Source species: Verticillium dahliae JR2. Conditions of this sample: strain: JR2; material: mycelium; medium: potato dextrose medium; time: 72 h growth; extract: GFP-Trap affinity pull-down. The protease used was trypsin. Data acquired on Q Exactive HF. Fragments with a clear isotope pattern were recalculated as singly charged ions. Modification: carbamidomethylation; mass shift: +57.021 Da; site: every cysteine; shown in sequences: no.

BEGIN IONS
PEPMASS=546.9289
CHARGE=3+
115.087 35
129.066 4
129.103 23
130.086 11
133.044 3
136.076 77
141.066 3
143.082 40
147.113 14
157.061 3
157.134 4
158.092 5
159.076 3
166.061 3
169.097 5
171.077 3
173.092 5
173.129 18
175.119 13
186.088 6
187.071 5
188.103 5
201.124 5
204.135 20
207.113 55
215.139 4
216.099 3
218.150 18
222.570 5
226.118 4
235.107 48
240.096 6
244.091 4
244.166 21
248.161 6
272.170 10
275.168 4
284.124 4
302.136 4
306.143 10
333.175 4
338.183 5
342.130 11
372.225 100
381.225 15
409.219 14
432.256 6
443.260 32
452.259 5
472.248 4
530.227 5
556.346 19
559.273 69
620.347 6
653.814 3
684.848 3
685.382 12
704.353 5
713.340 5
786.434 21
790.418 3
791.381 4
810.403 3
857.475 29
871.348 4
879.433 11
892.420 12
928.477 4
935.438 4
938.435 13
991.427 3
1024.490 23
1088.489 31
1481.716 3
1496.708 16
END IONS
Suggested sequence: AAASIHPAM(ox)VDPEDAK [99%]
Modified residues: oxidation on M9; Precursor error: -4.3 ppm; Bond coverage: 7 of 15
Fragment assignments:
- y(5), 559.273
- b(2), 143.082
- a(2), 115.087
- y(10), 1088.489
- y(1)-H2O, 129.103
- y(10)-CH4SO, 1024.490
- y(2), 218.150
- y(14), 1496.708
- y(1), 147.113
- int(ASIH), 409.219
- y(1)-NH3, 130.086
- int(DPE), 342.130
- int(SIH), 338.183
- y(13)(2+), 713.340
- int(PAM(ox)VD), 530.227
- y(2)-NH3, 201.124
- y(3), 333.175
- b(13)(2+), 653.814